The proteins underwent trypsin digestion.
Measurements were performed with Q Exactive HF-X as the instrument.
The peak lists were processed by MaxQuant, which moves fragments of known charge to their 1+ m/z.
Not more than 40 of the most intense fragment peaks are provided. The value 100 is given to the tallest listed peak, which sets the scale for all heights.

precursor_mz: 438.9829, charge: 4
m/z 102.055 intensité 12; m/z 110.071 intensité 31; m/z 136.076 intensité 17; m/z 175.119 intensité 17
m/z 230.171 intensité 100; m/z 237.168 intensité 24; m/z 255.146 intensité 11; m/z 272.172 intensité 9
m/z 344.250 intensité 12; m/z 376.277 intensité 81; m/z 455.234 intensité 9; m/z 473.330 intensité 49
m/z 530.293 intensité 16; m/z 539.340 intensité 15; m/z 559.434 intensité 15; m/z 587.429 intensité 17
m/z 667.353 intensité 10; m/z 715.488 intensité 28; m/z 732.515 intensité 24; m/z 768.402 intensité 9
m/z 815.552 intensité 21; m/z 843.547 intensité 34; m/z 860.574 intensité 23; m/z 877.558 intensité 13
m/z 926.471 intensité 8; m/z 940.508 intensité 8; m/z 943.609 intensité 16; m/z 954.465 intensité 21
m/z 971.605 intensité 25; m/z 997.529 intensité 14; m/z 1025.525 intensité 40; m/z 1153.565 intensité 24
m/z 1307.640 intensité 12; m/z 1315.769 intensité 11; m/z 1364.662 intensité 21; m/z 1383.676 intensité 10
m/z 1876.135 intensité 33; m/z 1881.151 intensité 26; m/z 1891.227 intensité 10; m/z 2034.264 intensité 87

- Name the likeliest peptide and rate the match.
  (tmt)-YHHTGEYPYK(tmt)
Match confidence: secure

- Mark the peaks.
  * 376.277 = y(1)+
* 539.340 = y(2)+
* 530.293 = b(2)+
* 667.353 = b(3)+
* 768.402 = b(4)+
* 954.465 = b(6)+
* 926.471 = a(6)+
* 102.055 = imm(E)
* 110.071 = imm(H)
* 136.076 = imm(Y)
* 230.171 = intact tag